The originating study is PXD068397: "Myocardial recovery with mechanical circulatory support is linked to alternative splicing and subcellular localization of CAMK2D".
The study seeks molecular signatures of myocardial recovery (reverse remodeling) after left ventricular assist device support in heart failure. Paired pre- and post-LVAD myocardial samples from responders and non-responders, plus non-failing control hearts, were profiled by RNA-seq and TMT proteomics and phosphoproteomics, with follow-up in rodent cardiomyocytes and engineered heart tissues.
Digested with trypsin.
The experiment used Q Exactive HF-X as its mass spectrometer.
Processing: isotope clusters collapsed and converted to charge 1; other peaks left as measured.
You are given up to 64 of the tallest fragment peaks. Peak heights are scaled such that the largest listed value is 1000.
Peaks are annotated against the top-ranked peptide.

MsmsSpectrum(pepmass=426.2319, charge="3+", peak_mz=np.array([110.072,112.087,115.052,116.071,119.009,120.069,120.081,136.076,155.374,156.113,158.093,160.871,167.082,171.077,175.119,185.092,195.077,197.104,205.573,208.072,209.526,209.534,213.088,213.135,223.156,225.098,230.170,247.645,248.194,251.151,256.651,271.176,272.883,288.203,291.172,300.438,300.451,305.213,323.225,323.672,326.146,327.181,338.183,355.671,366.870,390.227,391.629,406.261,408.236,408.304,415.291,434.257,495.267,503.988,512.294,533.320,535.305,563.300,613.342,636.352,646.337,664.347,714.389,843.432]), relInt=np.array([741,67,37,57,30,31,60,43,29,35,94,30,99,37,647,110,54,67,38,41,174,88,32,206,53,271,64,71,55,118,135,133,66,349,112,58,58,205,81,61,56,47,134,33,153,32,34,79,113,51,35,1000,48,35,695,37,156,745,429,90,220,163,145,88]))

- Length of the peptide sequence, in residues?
  8 residues long.

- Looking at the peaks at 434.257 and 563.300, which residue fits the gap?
  The residue matching the gap of 129.043 is glutamate (E), residue mass 129.043.

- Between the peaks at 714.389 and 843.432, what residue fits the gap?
  The spacing of 129.043 matches glutamate (E), whose residue mass is 129.043.

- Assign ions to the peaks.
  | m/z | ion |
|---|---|
| 175.119 | y(1) |
| 288.203 | y(2) |
| 213.135 | y(3) 2+ |
| 512.294 | y(4) |
| 256.651 | y(4) 2+ |
| 613.342 | y(5) |
| 714.389 | y(6) |
| 843.432 | y(7) |
| 434.257 | b(1) |
| 563.300 | b(2) |
| 664.347 | b(3) |
| 158.093 | y(1)-NH3 |
| 271.176 | y(2)-NH3 |
| 408.236 | y(3)-NH3 |
| 495.267 | y(4)-NH3 |
| 247.645 | y(4)-H2O 2+ |
| 646.337 | b(3)-H2O |
| 406.261 | a(1) |
| 535.305 | a(2) |
| 636.352 | a(3) |
| 197.104 | SH-CO internal |
| 223.156 | HL-CO internal |
| 225.098 | SH internal |
| 251.151 | HL internal |
| 326.146 | TSH internal |
| 338.183 | SHL internal |
| 110.072 | imm H |
| 112.087 | imm R-NH3 |
| 305.213 | intact tag |

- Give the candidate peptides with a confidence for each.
  (+304.21)-EETTSHLR [high, 99%]

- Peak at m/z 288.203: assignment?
  The peak at m/z 288.203 belongs to y(2), i.e. the last 2 residues (LR), charge 1+.

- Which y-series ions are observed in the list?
  y1, y2, y3, y4, y5, y6 and y7.

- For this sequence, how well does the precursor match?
  Error in ppm: -0.4 (calculated m/z 426.2321).